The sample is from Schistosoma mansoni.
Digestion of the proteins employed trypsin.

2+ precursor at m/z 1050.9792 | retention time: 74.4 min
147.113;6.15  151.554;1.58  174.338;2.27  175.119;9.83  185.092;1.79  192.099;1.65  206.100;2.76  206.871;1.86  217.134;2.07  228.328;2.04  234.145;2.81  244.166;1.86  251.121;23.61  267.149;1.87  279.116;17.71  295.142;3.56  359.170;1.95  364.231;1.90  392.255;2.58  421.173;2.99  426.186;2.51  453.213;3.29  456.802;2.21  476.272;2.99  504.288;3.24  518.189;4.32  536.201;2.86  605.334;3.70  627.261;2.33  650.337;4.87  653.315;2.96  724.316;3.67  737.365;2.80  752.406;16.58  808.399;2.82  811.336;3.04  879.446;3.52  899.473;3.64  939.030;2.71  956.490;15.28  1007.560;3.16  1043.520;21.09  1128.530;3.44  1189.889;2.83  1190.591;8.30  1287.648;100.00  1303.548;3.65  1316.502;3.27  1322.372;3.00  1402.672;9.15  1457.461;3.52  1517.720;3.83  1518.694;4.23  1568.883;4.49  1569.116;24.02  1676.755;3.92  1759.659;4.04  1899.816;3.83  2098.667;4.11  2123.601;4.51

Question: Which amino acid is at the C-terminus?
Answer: Arginine, symbol R.

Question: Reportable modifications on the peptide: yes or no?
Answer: No.

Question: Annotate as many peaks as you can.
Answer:
y1 175.119
y5 504.288
y6 605.334
y7 752.406
y8 899.473
y9 956.490
y10 1043.520
y11 1190.591
y12 1287.648
y13 1402.672
y14 1517.720
b2 279.116
b3 426.186
a2 251.121
internal FF-CO 267.149
internal FF 295.142
internal FGTD 421.173
internal FFGT 453.213

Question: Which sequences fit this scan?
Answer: MFFGTDDPFSGFFTSGGKR
Posterior probability: 99%

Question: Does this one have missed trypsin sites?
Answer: 1 found, after K18.

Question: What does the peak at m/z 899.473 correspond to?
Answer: The identity of the m/z 899.473 peak is y8: the last 8 residues (FFTSGGKR), charge 1+.

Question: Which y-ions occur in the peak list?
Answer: y1, y5, y6, y7, y8, y9, y10, y11, y12, y13 and y14.

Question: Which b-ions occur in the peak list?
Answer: b2 and b3.